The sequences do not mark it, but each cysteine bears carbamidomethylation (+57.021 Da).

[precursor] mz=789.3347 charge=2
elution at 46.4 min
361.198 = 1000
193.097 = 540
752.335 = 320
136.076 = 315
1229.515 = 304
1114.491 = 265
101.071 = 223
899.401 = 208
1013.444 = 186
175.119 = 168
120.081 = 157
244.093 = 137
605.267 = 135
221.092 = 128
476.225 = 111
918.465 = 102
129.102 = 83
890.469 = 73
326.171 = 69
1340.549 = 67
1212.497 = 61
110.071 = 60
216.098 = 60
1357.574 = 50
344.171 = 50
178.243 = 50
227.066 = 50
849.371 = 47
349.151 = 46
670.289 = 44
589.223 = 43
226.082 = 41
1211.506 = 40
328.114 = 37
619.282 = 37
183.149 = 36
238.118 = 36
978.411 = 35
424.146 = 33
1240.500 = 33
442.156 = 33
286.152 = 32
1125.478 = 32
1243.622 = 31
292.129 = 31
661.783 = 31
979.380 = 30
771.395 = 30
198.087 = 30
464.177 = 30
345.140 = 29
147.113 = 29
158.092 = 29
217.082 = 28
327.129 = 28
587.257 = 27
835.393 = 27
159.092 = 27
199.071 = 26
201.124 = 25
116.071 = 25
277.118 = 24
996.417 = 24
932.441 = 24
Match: GYQDTNFFEDWR
Confidence: confident
Also possible: none in contention
Theoretical neutral mass: 1576.6583 Da; Share of listed intensity explained: 80%; Backbone bonds with an ion: 10 of 11; Measured neutral mass: 1576.655 Da
Labelled peaks: y1 (175.119) | y2 (361.198) | y3 (476.225) | y4 (605.267) | y5 (752.335) | y6 (899.401) | y7 (1013.444) | y8 (1114.491) | y9 (1229.515) | y10 (1357.574) | b2 (221.092) | b3 (349.151) | b4 (464.177) | y1-NH3 (158.092) | y2-NH3 (344.171) | y4-H2O (587.257) | y7-NH3 (996.417) | y9-H2O (1211.506) | y9-NH3 (1212.497) | y10-NH3 (1340.549) | y10-H2O^2 (670.289) | a2 (193.097) | int TN-H2O (198.087) | int DT-H2O (199.071) | int TN (216.098) | int DT (217.082) | int QD (244.093) | int FE (277.118) | int YQ (292.129) | int QDT-H2O (327.129) | int QDT (345.140) | imm. Q (101.071) | imm. F (120.081) | imm. Y (136.076) | imm. W (159.092)

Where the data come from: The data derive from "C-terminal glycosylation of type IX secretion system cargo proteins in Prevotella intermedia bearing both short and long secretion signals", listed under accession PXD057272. Organism: Prevotella intermedia ATCC 25611 = DSM 20706. Recorded for this sample: strain: ATCC 25611; medium: brain-heart infusion and tryptic soy broth with hemin, vitamin K and cysteine; time: 24 h growth. The enzyme used for digestion was trypsin. The spectra were recorded on Orbitrap Fusion Lumos.